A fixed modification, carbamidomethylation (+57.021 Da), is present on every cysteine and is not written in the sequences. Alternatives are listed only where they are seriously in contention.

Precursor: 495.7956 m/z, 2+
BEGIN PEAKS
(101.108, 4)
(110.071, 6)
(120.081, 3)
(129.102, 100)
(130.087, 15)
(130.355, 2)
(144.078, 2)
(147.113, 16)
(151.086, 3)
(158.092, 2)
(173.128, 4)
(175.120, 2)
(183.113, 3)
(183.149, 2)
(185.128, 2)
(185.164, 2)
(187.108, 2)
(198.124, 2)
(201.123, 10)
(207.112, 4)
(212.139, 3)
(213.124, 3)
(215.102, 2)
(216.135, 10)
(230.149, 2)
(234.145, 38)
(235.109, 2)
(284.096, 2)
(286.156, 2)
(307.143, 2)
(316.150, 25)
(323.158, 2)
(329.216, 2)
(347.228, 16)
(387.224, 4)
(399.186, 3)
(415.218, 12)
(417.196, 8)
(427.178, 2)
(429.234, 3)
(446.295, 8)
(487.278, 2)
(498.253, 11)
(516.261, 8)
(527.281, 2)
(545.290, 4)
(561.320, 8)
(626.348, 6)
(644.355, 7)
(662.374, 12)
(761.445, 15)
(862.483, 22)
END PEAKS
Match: KTVTDVISK, almost certain
PTMs: none
Elemental formula: C43H79N11O15
Monoisotopic mass: 989.5757 Da
Precursor mass error: +0.9 ppm
Order not shown by the fragments: none
Labelled peaks: y1-H2O at 129.102, y2 at 234.145, VTD internal at 316.150, y8 at 862.483, y1 at 147.113, y3 at 347.228, y1-NH3 at 130.087, y7 at 761.445, y6 at 662.374, VTDV internal at 415.218, TV internal at 201.123, y2-H2O at 216.135, y4 at 446.295, y5 at 561.320, TVTD internal at 417.196, b6 at 644.355, b6-H2O at 626.348, a1 at 101.108, TV-CO internal at 173.128, b5 at 545.290, TV-H2O internal at 183.113, TDVI internal at 429.234, b2-H2O at 212.139, b2-NH3 at 213.124, precursor-NH3^2 at 487.278, DV-CO internal at 187.108, b3 at 329.216, b5-H2O at 527.281, DV internal at 215.102, b2 at 230.149

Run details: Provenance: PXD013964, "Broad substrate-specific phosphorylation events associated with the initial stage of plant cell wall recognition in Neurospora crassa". The specimen is from Neurospora crassa. Proteins were cut into peptides with trypsin. The experiment used Q Exactive as its mass spectrometer.